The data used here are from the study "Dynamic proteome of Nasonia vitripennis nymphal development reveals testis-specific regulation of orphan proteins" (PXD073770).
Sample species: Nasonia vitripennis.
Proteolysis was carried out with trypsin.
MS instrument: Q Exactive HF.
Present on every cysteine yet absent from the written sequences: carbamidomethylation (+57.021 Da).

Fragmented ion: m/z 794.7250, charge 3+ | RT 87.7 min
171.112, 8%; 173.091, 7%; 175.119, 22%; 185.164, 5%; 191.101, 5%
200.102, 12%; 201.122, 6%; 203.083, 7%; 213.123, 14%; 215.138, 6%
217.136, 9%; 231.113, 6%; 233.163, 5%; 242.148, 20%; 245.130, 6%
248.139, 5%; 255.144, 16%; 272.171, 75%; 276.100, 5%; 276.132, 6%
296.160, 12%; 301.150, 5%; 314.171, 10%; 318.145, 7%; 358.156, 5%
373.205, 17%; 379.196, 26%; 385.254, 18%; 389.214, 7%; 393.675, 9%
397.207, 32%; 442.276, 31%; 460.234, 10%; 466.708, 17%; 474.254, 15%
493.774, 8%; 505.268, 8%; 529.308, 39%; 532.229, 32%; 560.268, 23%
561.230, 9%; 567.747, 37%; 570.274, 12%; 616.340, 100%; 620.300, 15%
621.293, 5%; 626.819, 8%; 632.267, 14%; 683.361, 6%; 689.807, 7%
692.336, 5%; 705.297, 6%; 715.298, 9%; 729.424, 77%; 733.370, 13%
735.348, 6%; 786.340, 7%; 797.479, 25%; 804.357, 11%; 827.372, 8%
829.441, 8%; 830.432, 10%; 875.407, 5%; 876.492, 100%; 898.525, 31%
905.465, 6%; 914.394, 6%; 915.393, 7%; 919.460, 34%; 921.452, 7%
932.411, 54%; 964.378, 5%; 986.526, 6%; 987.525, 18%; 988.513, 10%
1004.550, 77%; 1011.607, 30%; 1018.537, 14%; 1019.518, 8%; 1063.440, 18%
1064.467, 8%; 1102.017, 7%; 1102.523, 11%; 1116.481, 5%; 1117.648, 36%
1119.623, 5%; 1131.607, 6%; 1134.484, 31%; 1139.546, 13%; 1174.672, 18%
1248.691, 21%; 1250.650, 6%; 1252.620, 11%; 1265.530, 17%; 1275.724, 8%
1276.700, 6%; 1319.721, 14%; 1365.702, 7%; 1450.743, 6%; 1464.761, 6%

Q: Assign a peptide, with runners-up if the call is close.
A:
1. VAM[+15.9949]QDATAQMAMLQFISSGLPR [0.99]

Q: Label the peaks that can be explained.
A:
876.492  y8
616.340  y6
1004.550  y9
729.424  y7
272.171  y2
932.411  b9
529.308  y5
1134.484  b11
442.276  y4
175.119  y1
242.148  int(LQ)
385.254  y3
987.525  y9-NH3
1265.530  b12
255.144  y2-NH3
632.267  b6
1319.721  y12
200.102  int(AQ)
804.357  b8
217.136  int(ML-CO)
561.230  b5
493.774  y9-H2O++
171.112  b2
915.393  b9-NH3
318.145  b3
786.340  b8-H2O
173.091  int(AT)
203.083  int(MA)
1450.743  y13
914.394  b9-H2O
276.132  int(QF)
201.122  int(IS)
245.130  int(ML)
301.150  int(TAQ)
248.139  int(QF-CO)
1116.481  b11-H2O
276.100  int(M[+15.9949]Q)

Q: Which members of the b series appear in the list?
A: b2, b3, b5, b6, b8, b9, b11 and b12.

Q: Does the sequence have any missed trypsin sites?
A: The peptide contains none.

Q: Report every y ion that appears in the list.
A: y1, y2, y3, y4, y5, y6, y7, y8, y9, y12 and y13.